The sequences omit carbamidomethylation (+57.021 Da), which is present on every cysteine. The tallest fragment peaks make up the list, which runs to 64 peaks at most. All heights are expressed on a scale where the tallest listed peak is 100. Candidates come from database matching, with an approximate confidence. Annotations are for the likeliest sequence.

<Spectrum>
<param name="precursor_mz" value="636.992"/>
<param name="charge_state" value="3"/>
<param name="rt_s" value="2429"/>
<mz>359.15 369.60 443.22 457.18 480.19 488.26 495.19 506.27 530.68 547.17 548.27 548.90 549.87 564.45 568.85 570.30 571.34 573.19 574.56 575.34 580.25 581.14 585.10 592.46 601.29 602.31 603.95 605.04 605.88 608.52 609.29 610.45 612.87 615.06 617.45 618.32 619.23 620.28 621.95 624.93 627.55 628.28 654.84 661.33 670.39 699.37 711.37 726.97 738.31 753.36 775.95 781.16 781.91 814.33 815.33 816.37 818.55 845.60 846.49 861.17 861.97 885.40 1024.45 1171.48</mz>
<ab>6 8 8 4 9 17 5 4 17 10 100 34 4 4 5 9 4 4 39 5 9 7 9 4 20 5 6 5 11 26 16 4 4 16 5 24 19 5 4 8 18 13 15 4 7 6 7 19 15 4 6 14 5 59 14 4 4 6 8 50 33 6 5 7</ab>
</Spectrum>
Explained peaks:
359.15: y3
488.26: y4
601.29: y5
738.31: y6
369.60: y6 2+
885.40: y7
443.22: y7 2+
548.27: y9 2+
605.88: y10 2+
670.39: y11 2+
726.97: y12 2+
530.68: y13 3+
585.10: y14 3+
457.18: b4
570.30: b5
699.37: b6
814.33: b7
1024.45: b9
1171.48: b10
654.84: b11 2+
711.37: b12 2+
775.95: b13 2+
571.34: b5 isotope
602.31: y5 isotope
815.33: b7 isotope
Suggested sequence: VGYHLEDPLFHLESPR
Posterior probability: 99%
PTMs: none
Elemental formula: C88H129N23O25
Backbone bonds with an ion: 11 of 15
Observed mass: 1907.954 Da
Order not fixed by the main ion series: V1-G2, P8-L9, S14-R16

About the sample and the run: Experimental condition: run type: standard; material: synthetic tryptic peptide pool. Instrument used: Orbitrap Fusion ETD. Fragmentation used: CID. The fragment scans are low resolution (about ±0.5 m/z). Origin: chemical peptide synthesis.